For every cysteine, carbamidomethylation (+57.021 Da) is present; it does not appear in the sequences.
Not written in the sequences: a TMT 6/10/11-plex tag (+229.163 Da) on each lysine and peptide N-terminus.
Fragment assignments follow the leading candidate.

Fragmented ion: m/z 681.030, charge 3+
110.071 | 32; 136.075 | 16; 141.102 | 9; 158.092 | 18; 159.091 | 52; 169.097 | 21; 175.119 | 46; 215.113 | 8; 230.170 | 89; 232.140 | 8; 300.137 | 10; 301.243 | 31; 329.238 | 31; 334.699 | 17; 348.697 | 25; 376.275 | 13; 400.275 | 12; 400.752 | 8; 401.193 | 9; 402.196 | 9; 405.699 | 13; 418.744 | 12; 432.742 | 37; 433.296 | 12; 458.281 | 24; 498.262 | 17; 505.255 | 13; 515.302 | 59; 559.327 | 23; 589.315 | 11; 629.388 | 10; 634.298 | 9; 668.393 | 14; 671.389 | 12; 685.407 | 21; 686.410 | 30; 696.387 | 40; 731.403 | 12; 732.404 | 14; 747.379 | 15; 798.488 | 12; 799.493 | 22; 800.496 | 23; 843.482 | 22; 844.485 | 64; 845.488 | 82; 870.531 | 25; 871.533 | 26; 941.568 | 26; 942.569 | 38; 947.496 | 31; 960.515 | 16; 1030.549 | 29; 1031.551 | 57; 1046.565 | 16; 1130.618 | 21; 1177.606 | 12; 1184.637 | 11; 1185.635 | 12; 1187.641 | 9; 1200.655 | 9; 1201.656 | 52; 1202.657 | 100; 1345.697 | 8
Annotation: y(1) = 175.119, y(5) = 505.255, y(6) = 634.298, y(7) = 747.379, y(9) = 947.496, y(10) = 1046.565, y(11) = 1177.606, y(13) = 1345.697, b(2) = 458.281, b(3) = 559.327, b(4) = 696.387, b(4) 2+ = 348.697, b(6) 2+ = 432.742, b(7) 2+ = 498.262, y(1)-NH3 = 158.092, a(4) = 668.393, int PAM = 300.137, imm(H) = 110.071, tag ion = 230.170
First choice: LDTHPAMVTVLEMGAAR [high]
Intensity explained: 30%
Bond coverage: 10 of 16
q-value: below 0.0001
Protein match: Heat shock protein 75 kDa, mitochondrial (Trap1, Q9CQN1)
Protein positions: 605-621
Organism: Mus musculus
Observed mass: 2040.068 Da
Residues whose order the peaks leave open: L1-D2, P5-A6, T9-V10, M13-A16

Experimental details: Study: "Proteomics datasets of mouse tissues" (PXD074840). Derived from Mus musculus. Experimental condition: strain: C57BL/6N; sex: male and female mixed in TMT set. Digestion of the proteins employed trypsin. Mass spectrometer Orbitrap Exploris 240, fragmentation HCD.